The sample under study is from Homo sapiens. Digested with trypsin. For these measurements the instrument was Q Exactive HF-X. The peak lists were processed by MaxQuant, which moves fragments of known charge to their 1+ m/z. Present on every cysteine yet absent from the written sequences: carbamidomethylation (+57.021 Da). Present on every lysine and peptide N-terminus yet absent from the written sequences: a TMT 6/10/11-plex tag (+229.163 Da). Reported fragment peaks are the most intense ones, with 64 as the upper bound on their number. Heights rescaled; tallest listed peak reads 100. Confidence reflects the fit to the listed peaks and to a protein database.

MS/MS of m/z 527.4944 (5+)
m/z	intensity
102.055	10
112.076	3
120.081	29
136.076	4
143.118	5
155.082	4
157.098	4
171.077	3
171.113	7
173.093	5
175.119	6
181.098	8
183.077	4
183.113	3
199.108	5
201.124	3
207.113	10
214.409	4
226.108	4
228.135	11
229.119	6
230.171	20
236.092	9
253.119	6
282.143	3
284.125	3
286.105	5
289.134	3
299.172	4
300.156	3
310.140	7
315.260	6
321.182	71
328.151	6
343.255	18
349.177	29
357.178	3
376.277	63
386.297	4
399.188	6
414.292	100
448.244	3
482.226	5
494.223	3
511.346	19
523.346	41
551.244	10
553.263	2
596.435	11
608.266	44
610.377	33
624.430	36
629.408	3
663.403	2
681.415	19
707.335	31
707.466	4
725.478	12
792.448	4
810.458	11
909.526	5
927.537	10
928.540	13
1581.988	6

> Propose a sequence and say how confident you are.
* LAPITSDPTEATAVGAVEASFK (prob. 0.99)

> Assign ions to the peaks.
102.055 E immonium | 120.081 F immonium | 143.118 int. AV-CO | 155.082 int. AT-H2O | 157.098 int. VG | 171.113 int. AV | 173.093 int. AT | 181.098 int. PT-H2O | 199.108 int. PT | 201.124 int. VE-CO | 228.135 int. AVG | 229.119 int. VE | 230.171 tag ion | 299.172 int. AVGA | 300.156 int. AVE | 310.140 int. PTE-H2O | 315.260 a1 | 328.151 int. PTE | 343.255 b1 | 357.178 int. GAVE | 376.277 y1 | 386.297 a2 | 399.188 int. PTEA | 414.292 b2 | 511.346 b3 | 523.346 y2 | 596.435 a4 | 610.377 y3 | 624.430 b4 | 663.403 y4-H2O | 681.415 y4 | 707.466 b5-H2O | 725.478 b5 | 792.448 y5-H2O | 810.458 y5 | 909.526 y6 | 927.537 b7

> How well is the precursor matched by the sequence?
The m/z should be 527.4946 in theory, so the error is -0.4 ppm.

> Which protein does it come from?
Pyruvate kinase PKM (PKM, P14618), residues 401 to 422.

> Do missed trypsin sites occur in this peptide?
Zero.